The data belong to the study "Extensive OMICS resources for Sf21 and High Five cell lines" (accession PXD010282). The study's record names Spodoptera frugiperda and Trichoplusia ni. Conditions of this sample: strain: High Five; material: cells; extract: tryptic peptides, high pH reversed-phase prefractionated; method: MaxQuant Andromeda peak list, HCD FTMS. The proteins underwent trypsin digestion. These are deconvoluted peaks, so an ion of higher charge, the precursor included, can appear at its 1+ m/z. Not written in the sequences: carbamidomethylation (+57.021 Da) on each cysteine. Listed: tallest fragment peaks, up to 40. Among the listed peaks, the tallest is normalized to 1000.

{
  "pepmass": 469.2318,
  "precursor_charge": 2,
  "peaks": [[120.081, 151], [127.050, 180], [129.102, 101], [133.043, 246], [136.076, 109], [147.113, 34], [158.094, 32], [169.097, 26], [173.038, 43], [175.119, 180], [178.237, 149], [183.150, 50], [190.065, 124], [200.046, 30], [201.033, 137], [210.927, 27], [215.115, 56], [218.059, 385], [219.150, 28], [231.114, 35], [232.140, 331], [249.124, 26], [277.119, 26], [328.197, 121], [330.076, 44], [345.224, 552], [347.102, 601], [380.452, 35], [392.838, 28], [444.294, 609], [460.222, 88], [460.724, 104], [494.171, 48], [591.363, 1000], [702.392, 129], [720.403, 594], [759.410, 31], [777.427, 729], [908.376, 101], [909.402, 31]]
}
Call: CGEFVIGR
Chance of being right: 99%
Other contenders: none in contention
Elemental formula: C40H64N12O12S
Neutral mass: 936.449 Da
Residues whose order the peaks leave open: none
Peak assignments: y5 at 591.363, y7 at 777.427, y4 at 444.294, b3 at 347.102, y6 at 720.403, y3 at 345.224, b2 at 218.059, y2 at 232.140, a1 at 133.043, y1 at 175.119, immonium F at 120.081, y6-H2O at 702.392, a2 at 190.065, y3-NH3 at 328.197, prec-H2O++ at 460.222, y2-NH3 at 215.115, b4 at 494.171, y1-NH3 at 158.094, y7-H2O at 759.410, b2-H2O at 200.046, int EF-CO at 249.124, int EF at 277.119